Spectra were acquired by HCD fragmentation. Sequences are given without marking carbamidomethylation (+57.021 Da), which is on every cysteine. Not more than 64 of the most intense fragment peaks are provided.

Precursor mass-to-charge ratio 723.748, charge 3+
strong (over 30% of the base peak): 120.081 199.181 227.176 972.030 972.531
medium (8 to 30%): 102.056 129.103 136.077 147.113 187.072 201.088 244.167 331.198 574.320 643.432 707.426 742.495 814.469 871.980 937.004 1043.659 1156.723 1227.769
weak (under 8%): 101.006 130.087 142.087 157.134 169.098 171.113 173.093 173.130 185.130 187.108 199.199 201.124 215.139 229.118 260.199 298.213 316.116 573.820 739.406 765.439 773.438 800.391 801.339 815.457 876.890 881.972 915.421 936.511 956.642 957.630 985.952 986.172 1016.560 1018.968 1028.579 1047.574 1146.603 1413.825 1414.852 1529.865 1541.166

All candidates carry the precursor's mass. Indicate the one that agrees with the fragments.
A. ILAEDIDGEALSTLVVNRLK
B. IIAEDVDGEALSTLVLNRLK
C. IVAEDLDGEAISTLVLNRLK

(B)
Compare the matched b and y ions: 9 for A, 17 for B and 11 for C.

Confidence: high, 99%
Peak annotations: 102.06 [Imm-E], 129.10 [y1-H2O], 130.09 [y1-NH3], 147.11 [y1], 157.13 [int. IA-CO], 173.09 [int. AE-CO], 173.13 [int. LS-CO], 185.13 [int. IA], 187.07 [int. GE], 199.18 [a2], 201.09 [int. AE], 201.12 [int. LS], 215.14 [int. TL], 227.18 [b2], 260.20 [y2], 298.21 [b3], 316.12 [int. AED], 643.43 [y5], 707.43 [y13++], 742.50 [y6], 814.47 [y15++], 871.98 [y16++], 936.51 [y17++], 956.64 [y8], 972.03 [y18++], 972.53 [y18++ M+1], 1028.58 [y19++], 1043.66 [y9], 1156.72 [y10], 1227.77 [y11], 1413.83 [y13]